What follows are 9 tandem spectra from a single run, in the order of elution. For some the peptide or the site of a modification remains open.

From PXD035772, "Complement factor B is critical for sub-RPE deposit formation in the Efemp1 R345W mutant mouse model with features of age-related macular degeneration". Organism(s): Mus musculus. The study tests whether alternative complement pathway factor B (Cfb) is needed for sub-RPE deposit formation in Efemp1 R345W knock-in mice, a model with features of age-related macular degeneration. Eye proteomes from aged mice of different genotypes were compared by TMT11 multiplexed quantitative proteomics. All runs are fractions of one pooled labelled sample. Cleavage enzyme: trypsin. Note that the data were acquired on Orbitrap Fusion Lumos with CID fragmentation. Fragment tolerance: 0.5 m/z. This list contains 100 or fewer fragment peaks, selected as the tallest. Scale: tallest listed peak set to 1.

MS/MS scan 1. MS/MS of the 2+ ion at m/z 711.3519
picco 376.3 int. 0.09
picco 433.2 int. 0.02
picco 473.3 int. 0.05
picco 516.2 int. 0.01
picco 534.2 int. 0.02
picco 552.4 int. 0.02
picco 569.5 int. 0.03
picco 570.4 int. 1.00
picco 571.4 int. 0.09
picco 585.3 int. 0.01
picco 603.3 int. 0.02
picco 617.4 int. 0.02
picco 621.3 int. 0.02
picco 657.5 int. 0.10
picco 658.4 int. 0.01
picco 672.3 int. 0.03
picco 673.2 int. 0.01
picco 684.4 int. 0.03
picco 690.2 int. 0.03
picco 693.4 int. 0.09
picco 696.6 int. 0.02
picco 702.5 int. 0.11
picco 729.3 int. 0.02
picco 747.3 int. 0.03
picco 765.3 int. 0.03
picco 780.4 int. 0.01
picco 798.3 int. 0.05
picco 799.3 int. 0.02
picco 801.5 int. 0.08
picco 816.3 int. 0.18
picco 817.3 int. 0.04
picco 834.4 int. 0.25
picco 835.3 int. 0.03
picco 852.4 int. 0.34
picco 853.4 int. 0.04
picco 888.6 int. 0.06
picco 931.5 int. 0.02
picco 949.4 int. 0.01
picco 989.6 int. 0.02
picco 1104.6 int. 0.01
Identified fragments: y1 at 376.3; y4 at 693.4; prec-H2O 2+ at 702.5; b7 at 729.3; y5-NH3 at 747.3; b8-H2O at 798.3; b8 at 816.3; b8 iso1 at 817.3
Proposed peptides:
#1 (ac)-M(ox)QGGEPASVMK(tmt) - speculative, 35%

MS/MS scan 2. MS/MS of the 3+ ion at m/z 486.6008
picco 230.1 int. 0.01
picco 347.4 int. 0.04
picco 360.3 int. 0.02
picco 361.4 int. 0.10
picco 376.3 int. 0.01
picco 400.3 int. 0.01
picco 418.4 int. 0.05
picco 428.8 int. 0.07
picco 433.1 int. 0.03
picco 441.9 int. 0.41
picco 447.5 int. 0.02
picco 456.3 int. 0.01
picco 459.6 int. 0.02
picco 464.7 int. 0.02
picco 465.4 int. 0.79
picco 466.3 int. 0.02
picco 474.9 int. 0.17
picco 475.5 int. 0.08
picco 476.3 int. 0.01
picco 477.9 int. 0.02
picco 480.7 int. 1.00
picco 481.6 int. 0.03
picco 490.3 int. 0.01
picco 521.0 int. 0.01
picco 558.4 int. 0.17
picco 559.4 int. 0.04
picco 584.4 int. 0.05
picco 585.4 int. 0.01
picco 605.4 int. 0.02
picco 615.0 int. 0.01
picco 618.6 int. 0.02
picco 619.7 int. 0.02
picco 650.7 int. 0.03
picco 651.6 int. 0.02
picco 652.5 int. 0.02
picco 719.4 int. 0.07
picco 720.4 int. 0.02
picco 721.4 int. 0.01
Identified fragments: nothing assigned
Proposed peptides: unassigned

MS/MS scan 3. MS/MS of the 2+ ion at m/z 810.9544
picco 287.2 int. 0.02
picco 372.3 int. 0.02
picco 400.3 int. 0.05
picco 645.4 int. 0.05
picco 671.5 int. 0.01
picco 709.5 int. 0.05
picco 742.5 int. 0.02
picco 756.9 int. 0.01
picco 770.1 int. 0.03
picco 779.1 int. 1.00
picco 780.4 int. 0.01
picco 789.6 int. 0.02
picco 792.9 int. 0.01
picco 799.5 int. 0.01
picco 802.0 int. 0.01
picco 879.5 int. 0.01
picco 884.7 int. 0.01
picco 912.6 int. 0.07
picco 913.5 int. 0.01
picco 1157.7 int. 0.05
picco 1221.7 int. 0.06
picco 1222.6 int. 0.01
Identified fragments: nothing assigned
Proposed peptides: none found

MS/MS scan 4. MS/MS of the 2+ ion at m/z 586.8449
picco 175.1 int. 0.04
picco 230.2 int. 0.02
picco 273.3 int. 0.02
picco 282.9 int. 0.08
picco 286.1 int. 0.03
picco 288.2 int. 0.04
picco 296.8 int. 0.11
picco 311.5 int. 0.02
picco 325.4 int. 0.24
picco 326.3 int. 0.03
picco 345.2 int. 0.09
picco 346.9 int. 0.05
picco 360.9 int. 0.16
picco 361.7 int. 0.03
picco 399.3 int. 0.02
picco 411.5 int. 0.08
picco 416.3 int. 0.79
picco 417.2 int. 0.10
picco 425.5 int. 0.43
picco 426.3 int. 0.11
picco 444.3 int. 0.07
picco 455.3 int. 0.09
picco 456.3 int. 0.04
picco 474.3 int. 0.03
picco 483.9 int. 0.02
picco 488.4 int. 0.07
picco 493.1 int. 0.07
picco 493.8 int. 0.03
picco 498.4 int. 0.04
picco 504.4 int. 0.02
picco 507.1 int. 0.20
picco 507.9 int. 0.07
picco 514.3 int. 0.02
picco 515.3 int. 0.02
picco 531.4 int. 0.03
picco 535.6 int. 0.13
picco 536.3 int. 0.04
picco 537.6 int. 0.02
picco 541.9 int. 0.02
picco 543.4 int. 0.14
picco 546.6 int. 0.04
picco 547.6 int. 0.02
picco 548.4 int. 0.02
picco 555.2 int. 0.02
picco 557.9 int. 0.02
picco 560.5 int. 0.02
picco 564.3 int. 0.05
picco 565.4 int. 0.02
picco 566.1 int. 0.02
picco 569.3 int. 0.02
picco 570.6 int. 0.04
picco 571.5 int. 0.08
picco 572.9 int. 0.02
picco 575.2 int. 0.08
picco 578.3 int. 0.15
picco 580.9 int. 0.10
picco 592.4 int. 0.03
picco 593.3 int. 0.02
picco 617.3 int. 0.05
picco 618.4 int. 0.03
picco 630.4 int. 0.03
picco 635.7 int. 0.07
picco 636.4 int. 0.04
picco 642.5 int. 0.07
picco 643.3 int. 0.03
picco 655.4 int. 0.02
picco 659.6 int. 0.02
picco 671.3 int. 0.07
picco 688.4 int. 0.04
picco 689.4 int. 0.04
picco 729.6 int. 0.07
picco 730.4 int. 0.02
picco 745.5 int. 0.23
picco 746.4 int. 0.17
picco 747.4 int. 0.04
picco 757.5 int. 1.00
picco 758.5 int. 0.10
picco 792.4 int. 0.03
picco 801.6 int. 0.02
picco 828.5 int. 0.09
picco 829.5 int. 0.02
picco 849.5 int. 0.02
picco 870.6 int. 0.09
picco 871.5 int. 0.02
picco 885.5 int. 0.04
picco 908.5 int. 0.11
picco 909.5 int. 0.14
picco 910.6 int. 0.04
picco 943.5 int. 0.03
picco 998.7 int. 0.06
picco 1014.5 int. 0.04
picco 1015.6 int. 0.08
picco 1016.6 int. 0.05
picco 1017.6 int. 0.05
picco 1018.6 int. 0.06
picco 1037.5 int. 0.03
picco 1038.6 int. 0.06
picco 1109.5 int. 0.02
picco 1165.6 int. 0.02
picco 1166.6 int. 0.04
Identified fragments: y1 at 175.1; b1 at 345.2; y3-NH3 at 399.3; y3 or a2 at 416.3; b2 at 444.3; y4-NH3 at 514.3; y4 at 531.4; b3 at 543.4; y5 at 630.4; b4 at 642.5; b4 iso1 at 643.3; b5 at 757.5; b5 iso1 at 758.5; y7 at 828.5; y7 iso1 at 829.5; b6 at 870.6; b6 iso1 at 871.5; b7 at 998.7
Proposed peptides:
#1 (tmt)-DVVVDIQR - good, 90%

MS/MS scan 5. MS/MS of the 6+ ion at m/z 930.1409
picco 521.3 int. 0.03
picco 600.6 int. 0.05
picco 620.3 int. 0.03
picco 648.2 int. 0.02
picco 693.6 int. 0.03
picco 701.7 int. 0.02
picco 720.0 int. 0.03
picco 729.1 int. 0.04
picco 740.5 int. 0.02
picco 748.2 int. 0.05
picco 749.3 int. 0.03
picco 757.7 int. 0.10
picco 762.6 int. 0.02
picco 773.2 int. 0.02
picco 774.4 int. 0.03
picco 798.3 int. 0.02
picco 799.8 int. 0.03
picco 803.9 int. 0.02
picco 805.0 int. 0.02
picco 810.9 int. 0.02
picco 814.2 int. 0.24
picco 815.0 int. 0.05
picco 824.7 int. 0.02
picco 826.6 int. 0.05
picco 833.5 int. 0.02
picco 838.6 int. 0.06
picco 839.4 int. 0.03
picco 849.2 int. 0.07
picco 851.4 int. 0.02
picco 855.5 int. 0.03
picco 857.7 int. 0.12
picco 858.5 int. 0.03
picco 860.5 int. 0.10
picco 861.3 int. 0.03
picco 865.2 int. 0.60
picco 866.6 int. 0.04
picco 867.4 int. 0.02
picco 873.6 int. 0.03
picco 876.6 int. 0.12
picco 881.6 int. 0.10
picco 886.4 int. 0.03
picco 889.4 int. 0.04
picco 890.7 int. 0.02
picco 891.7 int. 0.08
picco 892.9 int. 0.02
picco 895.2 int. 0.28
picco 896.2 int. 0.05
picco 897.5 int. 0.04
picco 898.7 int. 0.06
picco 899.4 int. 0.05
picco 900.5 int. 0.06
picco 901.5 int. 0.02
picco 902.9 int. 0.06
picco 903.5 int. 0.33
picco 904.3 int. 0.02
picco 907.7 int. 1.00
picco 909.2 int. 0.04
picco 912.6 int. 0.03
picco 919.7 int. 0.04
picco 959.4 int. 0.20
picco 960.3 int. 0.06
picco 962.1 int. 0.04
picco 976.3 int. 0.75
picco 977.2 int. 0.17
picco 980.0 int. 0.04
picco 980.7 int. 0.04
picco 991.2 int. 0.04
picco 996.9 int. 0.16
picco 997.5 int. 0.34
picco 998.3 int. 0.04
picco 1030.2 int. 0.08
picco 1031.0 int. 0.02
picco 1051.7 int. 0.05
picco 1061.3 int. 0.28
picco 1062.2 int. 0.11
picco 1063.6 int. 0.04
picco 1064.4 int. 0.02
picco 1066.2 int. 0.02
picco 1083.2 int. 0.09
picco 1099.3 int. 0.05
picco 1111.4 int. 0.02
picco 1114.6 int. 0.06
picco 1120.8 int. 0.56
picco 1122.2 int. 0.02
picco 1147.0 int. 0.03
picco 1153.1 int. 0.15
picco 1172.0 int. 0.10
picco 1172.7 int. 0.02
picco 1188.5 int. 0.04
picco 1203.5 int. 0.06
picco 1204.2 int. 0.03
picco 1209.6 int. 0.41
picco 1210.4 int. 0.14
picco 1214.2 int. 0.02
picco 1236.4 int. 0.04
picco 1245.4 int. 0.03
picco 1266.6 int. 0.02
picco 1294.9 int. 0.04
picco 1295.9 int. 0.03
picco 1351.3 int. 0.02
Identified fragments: nothing assigned
Proposed peptides: not identified

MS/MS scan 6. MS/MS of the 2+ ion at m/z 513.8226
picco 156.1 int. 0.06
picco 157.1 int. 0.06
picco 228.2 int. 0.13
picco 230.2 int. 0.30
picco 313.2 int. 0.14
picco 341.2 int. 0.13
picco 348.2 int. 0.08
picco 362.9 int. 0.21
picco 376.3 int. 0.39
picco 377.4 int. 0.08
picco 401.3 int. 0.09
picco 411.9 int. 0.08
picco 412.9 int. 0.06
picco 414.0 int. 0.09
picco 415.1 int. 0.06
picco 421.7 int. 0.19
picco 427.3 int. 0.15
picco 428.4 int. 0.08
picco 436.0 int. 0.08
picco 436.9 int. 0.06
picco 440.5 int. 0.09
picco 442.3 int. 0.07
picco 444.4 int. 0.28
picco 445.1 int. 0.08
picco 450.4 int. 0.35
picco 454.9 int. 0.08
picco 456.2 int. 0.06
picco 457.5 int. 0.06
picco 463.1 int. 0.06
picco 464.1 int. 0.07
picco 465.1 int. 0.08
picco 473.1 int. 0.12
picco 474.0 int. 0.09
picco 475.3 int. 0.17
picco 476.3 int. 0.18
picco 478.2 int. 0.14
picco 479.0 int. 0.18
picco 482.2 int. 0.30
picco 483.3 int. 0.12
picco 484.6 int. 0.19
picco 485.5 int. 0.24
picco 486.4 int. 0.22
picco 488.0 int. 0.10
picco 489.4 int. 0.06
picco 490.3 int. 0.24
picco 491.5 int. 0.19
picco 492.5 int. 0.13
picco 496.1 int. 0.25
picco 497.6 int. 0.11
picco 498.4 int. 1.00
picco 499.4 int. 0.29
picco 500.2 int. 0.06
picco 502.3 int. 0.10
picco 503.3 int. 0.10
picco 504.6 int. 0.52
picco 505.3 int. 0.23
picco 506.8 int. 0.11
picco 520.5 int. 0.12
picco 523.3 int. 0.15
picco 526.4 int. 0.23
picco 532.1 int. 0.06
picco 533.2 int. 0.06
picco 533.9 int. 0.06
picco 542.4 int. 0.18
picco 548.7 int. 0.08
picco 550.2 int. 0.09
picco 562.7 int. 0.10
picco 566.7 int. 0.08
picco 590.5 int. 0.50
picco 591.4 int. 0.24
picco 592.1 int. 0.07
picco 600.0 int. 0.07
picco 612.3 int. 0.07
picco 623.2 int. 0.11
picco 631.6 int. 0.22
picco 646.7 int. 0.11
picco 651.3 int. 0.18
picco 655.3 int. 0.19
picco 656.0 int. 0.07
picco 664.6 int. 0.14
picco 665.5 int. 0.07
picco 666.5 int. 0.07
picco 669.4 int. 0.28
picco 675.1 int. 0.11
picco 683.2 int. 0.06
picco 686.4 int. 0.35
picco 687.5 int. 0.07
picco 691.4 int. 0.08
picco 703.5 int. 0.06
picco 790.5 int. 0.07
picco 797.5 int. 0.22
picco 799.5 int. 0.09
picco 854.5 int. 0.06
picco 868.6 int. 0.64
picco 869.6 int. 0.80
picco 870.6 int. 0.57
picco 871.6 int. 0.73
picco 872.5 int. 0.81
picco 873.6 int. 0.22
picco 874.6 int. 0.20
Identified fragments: nothing assigned
Proposed peptides: no peptide assigned

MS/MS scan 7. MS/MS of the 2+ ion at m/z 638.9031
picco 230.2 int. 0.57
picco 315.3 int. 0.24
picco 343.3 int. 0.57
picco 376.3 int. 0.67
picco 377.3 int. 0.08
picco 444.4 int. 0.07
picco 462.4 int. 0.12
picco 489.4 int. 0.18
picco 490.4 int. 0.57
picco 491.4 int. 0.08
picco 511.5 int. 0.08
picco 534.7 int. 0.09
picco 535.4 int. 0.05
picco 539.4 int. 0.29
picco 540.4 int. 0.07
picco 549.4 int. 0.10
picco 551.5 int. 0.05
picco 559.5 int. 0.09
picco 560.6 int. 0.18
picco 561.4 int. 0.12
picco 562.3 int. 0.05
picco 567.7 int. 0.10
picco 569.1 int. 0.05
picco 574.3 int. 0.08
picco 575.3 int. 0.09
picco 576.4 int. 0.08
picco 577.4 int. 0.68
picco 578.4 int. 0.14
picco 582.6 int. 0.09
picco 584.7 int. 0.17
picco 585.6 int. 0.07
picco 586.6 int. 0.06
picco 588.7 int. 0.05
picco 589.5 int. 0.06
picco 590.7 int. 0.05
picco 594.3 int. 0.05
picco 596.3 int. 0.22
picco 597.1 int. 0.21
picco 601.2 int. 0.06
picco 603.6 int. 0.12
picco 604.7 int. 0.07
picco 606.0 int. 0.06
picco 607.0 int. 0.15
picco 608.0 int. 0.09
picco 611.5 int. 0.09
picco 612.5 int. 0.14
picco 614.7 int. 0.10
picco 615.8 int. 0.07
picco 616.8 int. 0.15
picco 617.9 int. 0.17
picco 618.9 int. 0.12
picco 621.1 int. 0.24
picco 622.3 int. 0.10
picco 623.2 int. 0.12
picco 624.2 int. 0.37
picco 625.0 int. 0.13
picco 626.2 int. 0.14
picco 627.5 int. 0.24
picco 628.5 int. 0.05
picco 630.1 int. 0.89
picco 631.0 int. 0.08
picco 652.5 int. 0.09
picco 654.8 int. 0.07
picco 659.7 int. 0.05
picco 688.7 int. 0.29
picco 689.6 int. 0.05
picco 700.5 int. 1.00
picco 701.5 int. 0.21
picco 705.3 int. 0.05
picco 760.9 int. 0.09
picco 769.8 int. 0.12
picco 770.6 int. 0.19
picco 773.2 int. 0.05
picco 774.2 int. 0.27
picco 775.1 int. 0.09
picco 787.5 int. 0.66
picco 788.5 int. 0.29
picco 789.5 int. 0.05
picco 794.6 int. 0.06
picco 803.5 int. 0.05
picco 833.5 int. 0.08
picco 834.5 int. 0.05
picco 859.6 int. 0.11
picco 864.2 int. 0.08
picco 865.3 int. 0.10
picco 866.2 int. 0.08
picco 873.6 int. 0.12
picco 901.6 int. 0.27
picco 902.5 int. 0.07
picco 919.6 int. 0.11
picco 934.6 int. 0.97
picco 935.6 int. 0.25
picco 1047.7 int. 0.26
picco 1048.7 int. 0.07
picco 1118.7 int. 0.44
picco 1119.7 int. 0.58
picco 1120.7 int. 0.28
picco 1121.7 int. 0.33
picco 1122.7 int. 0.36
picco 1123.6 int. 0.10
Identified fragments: a1 at 315.3; b1 at 343.3; y1 at 376.3; y1 iso1 at 377.3; a2 at 462.4; y2 at 489.4; b2 at 490.4; b2 iso1 at 491.4; a3 at 549.4; b3-H2O at 559.5; b3 at 577.4; b3 iso1 at 578.4; y3 at 603.6; prec-H2O 2+ at 630.1; y4 at 700.5; y4 iso1 at 701.5; y5 at 787.5; a6 at 873.6; b6 at 901.6; b6 iso1 at 902.5; y6 at 934.6; y6 iso1 at 935.6
Proposed peptides:
#1 (tmt)-LFSPNIK(tmt) - good, 90%

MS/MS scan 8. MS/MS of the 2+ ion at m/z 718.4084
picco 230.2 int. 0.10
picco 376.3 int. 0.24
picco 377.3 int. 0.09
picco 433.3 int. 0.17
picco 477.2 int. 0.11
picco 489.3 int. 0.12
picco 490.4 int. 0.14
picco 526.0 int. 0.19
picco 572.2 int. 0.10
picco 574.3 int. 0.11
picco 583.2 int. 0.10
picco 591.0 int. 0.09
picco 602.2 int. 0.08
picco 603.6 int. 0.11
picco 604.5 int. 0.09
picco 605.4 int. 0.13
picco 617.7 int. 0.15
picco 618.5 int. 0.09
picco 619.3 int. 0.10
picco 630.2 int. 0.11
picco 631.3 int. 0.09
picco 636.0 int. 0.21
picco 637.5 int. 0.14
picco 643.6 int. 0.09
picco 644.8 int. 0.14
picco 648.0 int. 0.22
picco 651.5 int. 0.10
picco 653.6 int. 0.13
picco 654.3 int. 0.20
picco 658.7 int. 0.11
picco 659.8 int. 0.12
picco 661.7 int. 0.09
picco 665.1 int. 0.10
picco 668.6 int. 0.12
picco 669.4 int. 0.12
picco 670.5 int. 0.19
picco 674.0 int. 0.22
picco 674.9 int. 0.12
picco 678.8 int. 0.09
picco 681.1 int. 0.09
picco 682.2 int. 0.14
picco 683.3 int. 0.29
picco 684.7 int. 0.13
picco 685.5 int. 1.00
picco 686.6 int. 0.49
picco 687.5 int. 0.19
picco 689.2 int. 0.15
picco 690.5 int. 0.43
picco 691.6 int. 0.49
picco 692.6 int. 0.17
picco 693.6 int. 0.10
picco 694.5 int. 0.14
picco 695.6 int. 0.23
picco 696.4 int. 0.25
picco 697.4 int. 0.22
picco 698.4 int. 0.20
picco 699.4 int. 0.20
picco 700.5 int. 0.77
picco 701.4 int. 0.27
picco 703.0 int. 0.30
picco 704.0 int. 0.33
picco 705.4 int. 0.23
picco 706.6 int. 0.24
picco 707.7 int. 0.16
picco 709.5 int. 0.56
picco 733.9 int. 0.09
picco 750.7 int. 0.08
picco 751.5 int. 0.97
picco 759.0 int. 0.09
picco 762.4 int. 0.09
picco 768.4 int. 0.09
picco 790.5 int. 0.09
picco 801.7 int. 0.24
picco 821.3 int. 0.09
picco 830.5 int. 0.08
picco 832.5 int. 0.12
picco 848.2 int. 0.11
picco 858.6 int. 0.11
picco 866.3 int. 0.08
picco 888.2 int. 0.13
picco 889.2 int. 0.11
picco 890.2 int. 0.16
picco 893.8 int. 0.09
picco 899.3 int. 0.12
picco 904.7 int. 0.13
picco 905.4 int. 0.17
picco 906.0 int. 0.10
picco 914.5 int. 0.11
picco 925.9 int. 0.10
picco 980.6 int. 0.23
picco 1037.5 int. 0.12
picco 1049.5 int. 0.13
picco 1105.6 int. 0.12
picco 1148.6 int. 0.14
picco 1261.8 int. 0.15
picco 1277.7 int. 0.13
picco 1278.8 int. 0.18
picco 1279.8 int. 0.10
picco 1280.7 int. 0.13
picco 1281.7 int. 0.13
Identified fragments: b3 at 489.3; y5 at 572.2; y6 at 685.5; y6 iso1 at 686.6; prec-H2O 2+ at 709.5; b5 at 751.5; b8 at 1049.5; y10 at 1105.6; b9 at 1148.6; b10 at 1261.8
Proposed peptides:
#1 (tmt)-TGTFDLGQVIR - good, 90%

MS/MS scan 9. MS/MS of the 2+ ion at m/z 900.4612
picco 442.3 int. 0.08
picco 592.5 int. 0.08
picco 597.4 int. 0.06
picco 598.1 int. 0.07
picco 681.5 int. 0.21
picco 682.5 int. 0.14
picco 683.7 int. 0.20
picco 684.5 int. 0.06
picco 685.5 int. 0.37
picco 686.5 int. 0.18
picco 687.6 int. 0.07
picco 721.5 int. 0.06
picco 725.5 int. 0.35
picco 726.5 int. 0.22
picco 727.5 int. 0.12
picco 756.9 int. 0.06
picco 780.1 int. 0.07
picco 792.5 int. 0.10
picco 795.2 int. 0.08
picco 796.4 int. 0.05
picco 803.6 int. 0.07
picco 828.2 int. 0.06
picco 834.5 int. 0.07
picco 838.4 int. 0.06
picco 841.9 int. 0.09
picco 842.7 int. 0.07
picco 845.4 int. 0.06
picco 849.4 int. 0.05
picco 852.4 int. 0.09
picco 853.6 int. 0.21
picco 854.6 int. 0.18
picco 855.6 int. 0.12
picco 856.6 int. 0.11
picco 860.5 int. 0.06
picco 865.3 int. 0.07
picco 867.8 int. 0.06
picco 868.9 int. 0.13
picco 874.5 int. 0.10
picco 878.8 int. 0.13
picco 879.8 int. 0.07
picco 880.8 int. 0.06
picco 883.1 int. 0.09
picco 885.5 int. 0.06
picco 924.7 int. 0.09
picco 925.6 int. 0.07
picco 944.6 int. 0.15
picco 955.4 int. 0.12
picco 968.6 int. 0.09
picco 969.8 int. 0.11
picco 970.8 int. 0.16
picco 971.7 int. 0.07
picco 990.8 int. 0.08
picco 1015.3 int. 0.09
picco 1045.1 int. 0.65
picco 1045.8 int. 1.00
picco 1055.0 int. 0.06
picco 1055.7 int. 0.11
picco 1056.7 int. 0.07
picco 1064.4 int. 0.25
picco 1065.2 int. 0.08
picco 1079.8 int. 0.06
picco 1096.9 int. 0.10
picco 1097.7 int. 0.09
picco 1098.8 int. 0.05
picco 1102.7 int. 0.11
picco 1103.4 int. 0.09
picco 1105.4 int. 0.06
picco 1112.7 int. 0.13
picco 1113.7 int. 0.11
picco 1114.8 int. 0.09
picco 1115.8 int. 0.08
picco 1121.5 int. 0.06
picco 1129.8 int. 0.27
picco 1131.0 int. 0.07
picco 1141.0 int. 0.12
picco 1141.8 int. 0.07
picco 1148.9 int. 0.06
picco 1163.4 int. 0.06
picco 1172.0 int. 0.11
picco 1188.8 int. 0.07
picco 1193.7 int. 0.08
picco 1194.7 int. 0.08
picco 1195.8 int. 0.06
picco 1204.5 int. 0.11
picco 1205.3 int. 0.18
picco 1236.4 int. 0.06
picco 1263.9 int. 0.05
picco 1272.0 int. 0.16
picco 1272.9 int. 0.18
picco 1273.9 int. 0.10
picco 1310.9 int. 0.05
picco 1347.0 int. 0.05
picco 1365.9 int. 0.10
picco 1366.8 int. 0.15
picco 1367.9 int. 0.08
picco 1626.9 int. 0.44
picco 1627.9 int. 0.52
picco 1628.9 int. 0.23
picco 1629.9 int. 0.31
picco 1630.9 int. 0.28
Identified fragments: nothing assigned
Proposed peptides: no reliable match